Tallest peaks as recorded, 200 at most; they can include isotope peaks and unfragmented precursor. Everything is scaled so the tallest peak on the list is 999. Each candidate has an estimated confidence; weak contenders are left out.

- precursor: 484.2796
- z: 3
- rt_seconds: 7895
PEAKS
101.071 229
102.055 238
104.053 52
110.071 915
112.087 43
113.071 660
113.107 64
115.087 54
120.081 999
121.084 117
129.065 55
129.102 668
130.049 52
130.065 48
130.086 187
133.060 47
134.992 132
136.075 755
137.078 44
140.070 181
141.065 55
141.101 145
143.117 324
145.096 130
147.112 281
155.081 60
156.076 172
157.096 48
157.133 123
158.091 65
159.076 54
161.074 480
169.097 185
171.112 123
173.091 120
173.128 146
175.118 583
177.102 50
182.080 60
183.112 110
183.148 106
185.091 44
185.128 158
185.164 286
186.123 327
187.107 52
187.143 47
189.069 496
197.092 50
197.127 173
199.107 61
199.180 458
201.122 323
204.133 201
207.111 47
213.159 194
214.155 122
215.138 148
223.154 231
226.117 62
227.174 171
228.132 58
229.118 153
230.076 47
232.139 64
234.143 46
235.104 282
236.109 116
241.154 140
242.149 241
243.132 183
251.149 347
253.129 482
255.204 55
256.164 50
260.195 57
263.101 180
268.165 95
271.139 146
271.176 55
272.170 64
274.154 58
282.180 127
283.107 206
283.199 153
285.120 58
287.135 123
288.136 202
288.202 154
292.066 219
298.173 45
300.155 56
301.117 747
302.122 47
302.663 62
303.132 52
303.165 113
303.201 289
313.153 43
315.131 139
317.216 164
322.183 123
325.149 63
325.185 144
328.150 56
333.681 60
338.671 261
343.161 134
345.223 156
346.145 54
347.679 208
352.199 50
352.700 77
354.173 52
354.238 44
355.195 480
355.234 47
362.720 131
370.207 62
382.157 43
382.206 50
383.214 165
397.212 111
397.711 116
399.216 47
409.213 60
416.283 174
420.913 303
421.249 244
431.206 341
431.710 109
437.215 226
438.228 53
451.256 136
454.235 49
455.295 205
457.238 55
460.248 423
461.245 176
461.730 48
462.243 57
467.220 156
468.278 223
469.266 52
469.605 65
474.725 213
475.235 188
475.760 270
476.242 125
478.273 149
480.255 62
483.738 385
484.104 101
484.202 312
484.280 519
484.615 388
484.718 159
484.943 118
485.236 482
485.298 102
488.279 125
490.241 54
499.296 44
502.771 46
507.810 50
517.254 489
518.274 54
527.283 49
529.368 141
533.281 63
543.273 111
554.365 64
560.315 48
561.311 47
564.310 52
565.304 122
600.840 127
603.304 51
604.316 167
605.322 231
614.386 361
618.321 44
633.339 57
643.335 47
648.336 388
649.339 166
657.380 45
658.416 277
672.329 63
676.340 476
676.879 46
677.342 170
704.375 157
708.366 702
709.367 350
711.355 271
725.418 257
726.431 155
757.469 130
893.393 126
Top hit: HLADKEVEILK(cam)V (75%) or something unlisted (25%)
Peak identities:
| m/z | ion |
|---|---|
| 102.06 | imm(E) |
| 110.07 | imm(H) |
| 223.15 | a2 |
| 251.15 | b2 |
| 274.15 | b5-18^2 |
| 303.20 | y2 |
| 322.18 | b3 |
| 338.67 | b6-18^2 |
| 347.68 | b6^2 |
| 397.21 | b7^2 |
| 416.28 | y3 |
| 437.22 | b4 |
| 461.73 | b8^2 |
| 478.27 | prec-18^3 |
| 484.28 | prec^3 |
| 484.62 | prec^3 isotope |
| 499.30 | y8-17^2 |
| 507.81 | y8^2 |
| 518.27 | b9^2 |
| 529.37 | y4 |
| 565.30 | b5 |
| 600.84 | y10^2 |
| 657.38 | y11^2 |
| 658.42 | y5 |
| 676.34 | b6-18 |
| 677.34 | b6-18 isotope |
| 757.47 | y6 |

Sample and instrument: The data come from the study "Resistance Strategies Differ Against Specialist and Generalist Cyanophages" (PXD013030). Conditions of this sample: organism: Synechococcus; treatment: cyanophage infection. Cleavage enzyme: trypsin. Spectra were acquired by HCD fragmentation; the instrument was Q Exactive.